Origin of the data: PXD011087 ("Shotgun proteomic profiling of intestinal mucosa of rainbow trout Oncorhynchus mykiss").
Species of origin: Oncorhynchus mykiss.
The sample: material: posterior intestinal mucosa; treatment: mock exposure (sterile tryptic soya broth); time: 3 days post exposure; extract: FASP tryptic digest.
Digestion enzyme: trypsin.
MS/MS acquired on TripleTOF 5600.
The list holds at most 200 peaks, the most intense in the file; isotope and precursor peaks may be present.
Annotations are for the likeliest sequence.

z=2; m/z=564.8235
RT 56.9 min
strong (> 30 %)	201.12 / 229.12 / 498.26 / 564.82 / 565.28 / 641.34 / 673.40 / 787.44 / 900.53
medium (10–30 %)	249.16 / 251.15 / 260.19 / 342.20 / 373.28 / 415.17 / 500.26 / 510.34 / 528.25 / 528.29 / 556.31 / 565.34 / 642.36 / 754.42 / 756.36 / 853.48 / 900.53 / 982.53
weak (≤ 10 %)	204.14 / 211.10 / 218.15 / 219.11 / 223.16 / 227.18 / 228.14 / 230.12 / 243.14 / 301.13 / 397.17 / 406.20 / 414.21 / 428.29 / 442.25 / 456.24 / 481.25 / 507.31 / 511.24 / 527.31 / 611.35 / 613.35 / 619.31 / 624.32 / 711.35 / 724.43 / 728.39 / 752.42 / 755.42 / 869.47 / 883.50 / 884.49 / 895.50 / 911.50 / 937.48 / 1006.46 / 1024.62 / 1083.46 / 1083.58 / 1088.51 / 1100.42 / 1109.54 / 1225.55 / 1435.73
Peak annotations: 201.12 is a2, 211.10 is b2-H2O, 223.16 is internal-HI-CO, 229.12 is b2, 251.15 is internal-HI, 260.19 is y2, 342.20 is b3, 373.28 is y3, 414.21 is internal-YHI, 442.25 is y7-NH3++, 456.24 is b4, 507.31 is y8++, 510.34 is y4, 556.31 is p-NH3++, 564.82 is p++, 619.31 is b5, 673.40 is y5, 756.36 is b6, 787.44 is y6, 869.47 is b7, 883.50 is y7-NH3, 900.53 is y7, 982.53 is b8
Peptide candidates: {"DLLNYHILK": "near certain, 99%"}
Mods: none | Calculated monoisotopic mass: 1127.6339 Da | Explained intensity: 52% | Precursor neutral mass: 1127.632 Da | Residues the ladder does not order: none